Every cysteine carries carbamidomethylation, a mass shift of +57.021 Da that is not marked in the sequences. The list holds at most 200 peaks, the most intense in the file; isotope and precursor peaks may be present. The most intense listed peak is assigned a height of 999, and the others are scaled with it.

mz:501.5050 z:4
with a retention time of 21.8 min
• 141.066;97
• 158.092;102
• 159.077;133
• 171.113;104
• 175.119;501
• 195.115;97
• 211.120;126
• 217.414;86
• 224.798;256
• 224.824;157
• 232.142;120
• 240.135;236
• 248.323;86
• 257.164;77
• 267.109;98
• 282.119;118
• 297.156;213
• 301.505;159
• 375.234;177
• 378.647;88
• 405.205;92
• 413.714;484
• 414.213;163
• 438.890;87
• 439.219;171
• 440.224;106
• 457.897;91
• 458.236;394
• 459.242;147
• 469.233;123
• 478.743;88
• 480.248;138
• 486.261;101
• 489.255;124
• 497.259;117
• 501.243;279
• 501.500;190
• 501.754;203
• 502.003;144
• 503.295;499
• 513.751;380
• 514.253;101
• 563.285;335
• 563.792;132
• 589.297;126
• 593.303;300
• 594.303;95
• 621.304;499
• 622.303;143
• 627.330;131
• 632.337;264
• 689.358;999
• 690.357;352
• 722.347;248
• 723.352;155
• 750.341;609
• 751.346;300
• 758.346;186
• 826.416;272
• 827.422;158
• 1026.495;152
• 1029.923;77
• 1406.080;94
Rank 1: ARETYEKVAEHGEQTVR, 0.99
Calculated monoisotopic mass: 2001.9868 Da
Error: +2.0 ppm
Matched intensity: 75%
Bonds covered: 11 of 16
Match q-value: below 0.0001
Taxon: Streptomyces peucetius
Neutral mass: 2001.991 Da
Residues the ladder does not order: A1-T4, A9-E10, T15-V16
Interpreted peaks: 158.092 is y1-17, 171.113 is int. VA, 175.119 is y1, 211.120 is b2-17, 257.164 is y2-17, 267.109 is int. EH, 375.234 is y3, 413.714 is y7(2+), 414.213 is y7(2+) M+1, 438.890 is b11(3+), 457.897 is b12(3+), 458.236 is b4, 459.242 is b4 M+1, 469.233 is y8-18(2+), 480.248 is b8-18(2+), 486.261 is y4-17, 489.255 is b8(2+), 501.500 is p(4+), 501.754 is p(4+) M+1, 502.003 is p(4+) M+2, 503.295 is y4, 513.751 is y9(2+), 514.253 is y9(2+) M+1, 563.285 is y10(2+), 589.297 is b10(2+), 593.303 is a5, 594.303 is a5 M+1, 621.304 is b5, 622.303 is b5 M+1, 627.330 is y11(2+), 632.337 is y5, 689.358 is y6, 690.357 is y6 M+1, 722.347 is a6, 723.352 is a6 M+1, 750.341 is b6, 751.346 is b6 M+1, 826.416 is y7, 827.422 is y7 M+1, 1026.495 is y9

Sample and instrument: The specimen is from Streptomyces peucetius subsp. caesius. The proteins underwent trypsin digestion. Tandem mass spectra were obtained on Q Exactive HF by means of HCD fragmentation.